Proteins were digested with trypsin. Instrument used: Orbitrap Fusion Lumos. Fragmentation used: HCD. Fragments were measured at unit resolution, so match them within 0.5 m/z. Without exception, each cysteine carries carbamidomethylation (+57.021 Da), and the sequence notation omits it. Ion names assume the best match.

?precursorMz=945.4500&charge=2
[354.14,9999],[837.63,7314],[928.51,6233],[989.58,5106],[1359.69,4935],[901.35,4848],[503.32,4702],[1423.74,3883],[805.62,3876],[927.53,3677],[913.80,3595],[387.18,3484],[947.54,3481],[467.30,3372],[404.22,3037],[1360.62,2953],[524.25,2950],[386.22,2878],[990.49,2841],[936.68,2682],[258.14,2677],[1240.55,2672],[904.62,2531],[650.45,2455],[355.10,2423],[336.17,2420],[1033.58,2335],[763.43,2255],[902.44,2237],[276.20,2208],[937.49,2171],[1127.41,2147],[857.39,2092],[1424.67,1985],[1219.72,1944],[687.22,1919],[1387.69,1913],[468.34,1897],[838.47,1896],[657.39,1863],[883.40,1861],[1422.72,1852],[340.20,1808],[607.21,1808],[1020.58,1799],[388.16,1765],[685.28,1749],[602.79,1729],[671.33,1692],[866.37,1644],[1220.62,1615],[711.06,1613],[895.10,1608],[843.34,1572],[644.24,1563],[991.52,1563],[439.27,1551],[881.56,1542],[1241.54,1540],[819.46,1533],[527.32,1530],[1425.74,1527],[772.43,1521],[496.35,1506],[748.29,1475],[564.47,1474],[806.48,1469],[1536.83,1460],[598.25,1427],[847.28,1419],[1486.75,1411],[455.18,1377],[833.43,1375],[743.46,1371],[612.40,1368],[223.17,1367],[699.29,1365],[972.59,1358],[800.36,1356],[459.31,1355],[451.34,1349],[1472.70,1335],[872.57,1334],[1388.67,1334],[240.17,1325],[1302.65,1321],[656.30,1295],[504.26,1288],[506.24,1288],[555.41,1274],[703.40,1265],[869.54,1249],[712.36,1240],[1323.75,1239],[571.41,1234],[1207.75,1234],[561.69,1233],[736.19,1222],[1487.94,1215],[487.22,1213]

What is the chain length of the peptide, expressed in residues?
Peptide length = 16 residues.

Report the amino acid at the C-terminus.
Lysine, symbol K.

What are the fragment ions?
* 276.20 = y2 +EK
* 404.22 = y3 +Q
* 503.32 = y4 +V
* 650.45 = y5 +F
* 763.43 = y6 +L
* 989.58 = y8 +PE
* 1219.72 = y10 +TE
* 1423.74 = y12 +GM(+15.99)
* 712.36 = y12 2+
* 1536.83 = y13 +L
* 837.63 = y14 2+ +H
* 895.10 = y15 2+ +D
* 354.14 = b3 +TDH
* 467.30 = b4 +L
* 524.25 = b5 +G
* 671.33 = b6 +M(+15.99)
* 772.43 = b7 +T
* 901.35 = b8 +E
* 1127.41 = b10 +PE
* 1240.55 = b11 +L
* 1387.69 = b12 +F
* 1486.75 = b13 +V
* 258.14 = y2-H2O
* 386.22 = y3-H2O
* 387.18 = y3-NH3
* 336.17 = b3-H2O
* 506.24 = b5-H2O
* 883.40 = b8-H2O
* 439.27 = a4
* 496.35 = a5
* 936.68 = prec-H2O 2+
* 355.10 = b3 M+1
* 504.26 = y4 M+1
* 902.44 = b8 M+1
* 990.49 = y8 M+1
* 1220.62 = y10 M+1
* 1241.54 = b11 M+1
* 1388.67 = b12 M+1
* 1424.67 = y12 M+1
* 1487.94 = b13 M+1

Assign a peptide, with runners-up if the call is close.
TDHLGM(+15.99)TEPELFVQEK
Estimated probability: 99%
Other contenders: -

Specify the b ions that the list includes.
b3, b4, b5, b6, b7, b8, b10, b11, b12 and b13.

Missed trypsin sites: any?
There are none.

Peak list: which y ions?
y2, y3, y4, y5, y6, y8, y10, y12, y13, y14 and y15.